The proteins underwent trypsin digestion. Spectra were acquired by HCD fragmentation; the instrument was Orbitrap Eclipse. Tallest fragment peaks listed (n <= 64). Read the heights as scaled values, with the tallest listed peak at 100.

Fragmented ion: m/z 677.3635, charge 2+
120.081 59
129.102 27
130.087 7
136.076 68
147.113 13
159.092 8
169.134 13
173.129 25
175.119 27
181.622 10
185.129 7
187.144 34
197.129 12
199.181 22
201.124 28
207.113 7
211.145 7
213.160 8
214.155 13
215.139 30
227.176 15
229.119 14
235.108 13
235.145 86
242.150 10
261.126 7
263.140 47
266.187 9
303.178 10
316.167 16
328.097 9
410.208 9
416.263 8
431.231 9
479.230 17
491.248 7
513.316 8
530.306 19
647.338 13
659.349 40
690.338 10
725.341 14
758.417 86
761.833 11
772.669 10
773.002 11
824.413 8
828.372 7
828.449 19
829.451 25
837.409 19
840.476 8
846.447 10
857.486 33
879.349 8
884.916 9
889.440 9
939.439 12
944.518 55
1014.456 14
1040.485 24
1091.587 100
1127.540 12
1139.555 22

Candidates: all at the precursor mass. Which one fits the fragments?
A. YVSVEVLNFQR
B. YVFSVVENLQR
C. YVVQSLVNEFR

Selected: B, YVFSVVENLQR.

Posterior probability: 0.99
Ions assigned: 175.119 is y1+, 303.178 is y2+, 416.263 is y3+, 530.306 is y4+, 659.349 is y5+, 758.417 is y6+, 857.486 is y7+, 944.518 is y8+, 1091.587 is y9+, 263.140 is b2+, 410.208 is b3+, 824.413 is b7+, 479.230 is b4-H2O+, 235.145 is a2+, 201.124 is internal VE-CO, 207.113 is internal FS-CO, 214.155 is internal LQ-CO, 229.119 is internal VE, 235.108 is internal FS, 242.150 is internal LQ, 120.081 is F immonium, 136.076 is Y immonium
Probable second peptide in the scan: TIVTDVFQGSMR (2+, m/z 677.35): 215.139 is b2+, 725.341 is y6+, 939.439 is y8+, 1040.485 is y9+, 1139.555 is y10+